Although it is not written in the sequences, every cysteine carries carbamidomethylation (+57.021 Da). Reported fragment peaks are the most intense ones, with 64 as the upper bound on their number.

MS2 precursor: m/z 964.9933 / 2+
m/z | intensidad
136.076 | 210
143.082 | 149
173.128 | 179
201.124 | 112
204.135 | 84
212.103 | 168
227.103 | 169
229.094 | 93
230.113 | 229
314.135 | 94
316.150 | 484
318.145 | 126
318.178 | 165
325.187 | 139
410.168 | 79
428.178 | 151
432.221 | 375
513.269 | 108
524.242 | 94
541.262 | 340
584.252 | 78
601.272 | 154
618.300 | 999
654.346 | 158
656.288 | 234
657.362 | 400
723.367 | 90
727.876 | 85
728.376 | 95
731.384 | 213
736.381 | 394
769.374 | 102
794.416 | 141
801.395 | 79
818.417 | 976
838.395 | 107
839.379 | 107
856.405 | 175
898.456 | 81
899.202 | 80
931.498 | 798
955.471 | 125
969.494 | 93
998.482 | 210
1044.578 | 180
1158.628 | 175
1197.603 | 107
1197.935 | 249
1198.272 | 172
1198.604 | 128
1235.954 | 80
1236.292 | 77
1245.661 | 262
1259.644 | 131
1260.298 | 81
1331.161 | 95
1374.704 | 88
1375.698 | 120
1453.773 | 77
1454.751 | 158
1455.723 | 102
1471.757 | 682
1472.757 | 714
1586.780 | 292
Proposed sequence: [+43.0058]-VSIDPESNIISIWNNGK (99%)
PTMs: carbamylation on the N-terminus; Chemical formula: C84H133N23O29; Matched intensity: 71%; Protein's organism: Homo sapiens; Neutral mass: 1927.972 Da; Residues whose order the peaks leave open: G16-K17
What each peak is: y2 (204.135) | y3 (318.178) | y4 (432.221) | y5 (618.300) | y6 (731.384) | y7 (818.417) | y8 (931.498) | y9 (1044.578) | y10 (1158.628) | y11 (1245.661) | y12 (1374.704) | y13 (1471.757) | y13^2 (736.381) | y14 (1586.780) | b1 (143.082) | b2 (230.113) | b9 (998.482) | b11 (1198.604) | y5-NH3 (601.272) | y7-NH3 (801.395) | b2-H2O (212.103) | b3-H2O (325.187) | int(SI-CO) (173.128) | int(SI) (201.124) | int(PE) (227.103) | int(NN) (229.094) | int(PES) (314.135) | int(SID) (316.150) | int(PESN) (428.178) | int(PESNI) (541.262) | int(PESNII) (654.346) | y12+i (1375.698) | y13+i (1472.757)

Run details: The sample comes from Homo sapiens. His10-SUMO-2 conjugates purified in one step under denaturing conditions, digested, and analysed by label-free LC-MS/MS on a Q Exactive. Sample details: strain: U2OS; treatment: hydroxyurea; time: 24 h; extract: His10-SUMO-2 conjugate purification (denaturing). The digestion used trypsin. Frag. method: HCD.